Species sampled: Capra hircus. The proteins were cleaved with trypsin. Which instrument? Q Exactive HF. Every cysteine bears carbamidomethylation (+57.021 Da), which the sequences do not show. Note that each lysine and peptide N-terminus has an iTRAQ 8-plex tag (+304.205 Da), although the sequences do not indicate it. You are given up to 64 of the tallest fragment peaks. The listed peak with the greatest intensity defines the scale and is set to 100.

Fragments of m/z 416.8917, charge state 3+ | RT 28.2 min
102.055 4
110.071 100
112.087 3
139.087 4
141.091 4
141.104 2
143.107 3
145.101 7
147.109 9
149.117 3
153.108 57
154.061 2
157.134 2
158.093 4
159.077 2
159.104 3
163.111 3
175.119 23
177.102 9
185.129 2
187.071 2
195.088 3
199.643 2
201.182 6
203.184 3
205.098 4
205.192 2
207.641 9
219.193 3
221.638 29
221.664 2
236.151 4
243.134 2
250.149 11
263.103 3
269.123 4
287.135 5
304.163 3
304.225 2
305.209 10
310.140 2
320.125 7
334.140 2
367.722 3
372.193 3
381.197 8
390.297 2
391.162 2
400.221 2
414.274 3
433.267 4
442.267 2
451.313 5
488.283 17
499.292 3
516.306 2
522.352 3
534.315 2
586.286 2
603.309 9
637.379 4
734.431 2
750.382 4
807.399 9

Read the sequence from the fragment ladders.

Neutral mass 1247.653 Da (precursor m/z 416.8917, 3+).

Starting from water plus a proton (19.018), the y series reads from the C-terminus:
y1 175.119: +156.101 = R
y2 304.163: +129.044 = E
y4 488.283: +184.120 = a mass that would fit A + L/I
y5 603.309: +115.026 = D
y6 750.382: +147.073 = F
y7 807.399: +57.017 = G
The gap from the last y ion to the whole peptide (MH+) is 441.26, which corresponds to H with the terminal +304.21

b-ion ladder, read starting at the N-terminus, from a single proton (1.007):
b1 442.267: +441.260 = H with the terminal +304.21
b2 499.292: +57.025 = G

Together the steps give HGFD{184.120}ER, with each open stretch written as its mass.

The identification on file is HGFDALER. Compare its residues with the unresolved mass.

AL accounts for the 184.120 gap (calc. 184.121).
Calculated mass 1247.657 Da; observed 1247.653 Da.

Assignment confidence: almost certain
What each peak is:
110.07  H immonium
221.64  b1++
175.12  y1
488.28  y4
250.15  b2++
807.40  y7
603.31  y5
177.10  internal GF-CO
381.20  b4++
320.13  internal GFD
287.14  y2-NH3
158.09  y1-NH3
102.06  E immonium
750.38  y6
205.10  internal GF
112.09  R-NH3 immonium
263.10  internal FD
499.29  b2
304.16  y2
372.19  b4-H2O++
414.27  a1
187.07  internal DA
159.08  internal DA-CO
391.16  internal GFDA
334.14  internal FDA
185.13  internal AL
157.13  internal AL-CO
400.22  y3-NH3
442.27  b1
586.29  y5-NH3
243.13  internal LE